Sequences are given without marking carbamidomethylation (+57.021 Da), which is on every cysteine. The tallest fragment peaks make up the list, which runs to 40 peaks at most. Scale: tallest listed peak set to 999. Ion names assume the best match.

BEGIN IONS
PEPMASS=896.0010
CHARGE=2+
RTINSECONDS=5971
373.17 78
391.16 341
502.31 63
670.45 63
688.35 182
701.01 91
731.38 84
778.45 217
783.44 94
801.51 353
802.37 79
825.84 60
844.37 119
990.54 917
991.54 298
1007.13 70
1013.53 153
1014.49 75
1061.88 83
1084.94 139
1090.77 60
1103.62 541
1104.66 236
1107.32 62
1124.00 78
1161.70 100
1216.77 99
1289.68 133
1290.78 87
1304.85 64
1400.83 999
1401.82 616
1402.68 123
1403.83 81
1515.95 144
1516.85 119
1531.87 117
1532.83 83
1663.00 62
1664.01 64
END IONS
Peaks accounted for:
- b3-H2O, 373.17
- b3, 391.16
- y4, 502.31
- b6-H2O, 670.45
- b6, 688.35
- y12^2+, 701.01
- y6, 778.45
- b7-H2O, 783.44
- b7, 801.51
- b7 isotope, 802.37
- y8, 990.54
- y8 isotope, 991.54
- b9, 1013.53
- b9 isotope, 1014.49
- y9, 1103.62
- y9 isotope, 1104.66
- y10, 1216.77
- b11, 1289.68
- b11 isotope, 1290.78
- y12, 1400.83
- y12 isotope, 1401.82
- y13, 1515.95
- y13 isotope, 1516.85
- b13, 1531.87
- b13 isotope, 1532.83
- y14, 1663.00
- y14 isotope, 1664.01
Shortlist:
1. KFDPSILPDYIIELK	0.99
Mods: none | Elemental formula: C86H135N17O24 | Theoretical neutral mass: 1789.9866 Da | Cleavages seen: 9 of 14 | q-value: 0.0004 | Taxon: Mesomycoplasma hyopneumoniae | Measured neutral mass: 1789.987 Da | Residues whose order the peaks leave open: P4-S5, P8-D9, Y10-I11, I12-E13, L14-K15

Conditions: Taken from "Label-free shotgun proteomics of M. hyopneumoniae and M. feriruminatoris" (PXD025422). Species listed for the study: Mesomycoplasma hyopneumoniae 232 and Mycoplasma feriruminatoris. Proteolysis was carried out with trypsin. Fragmentation: CID; instrument: LTQ Orbitrap Velos. Expect fragment mass errors of up to 0.5 m/z.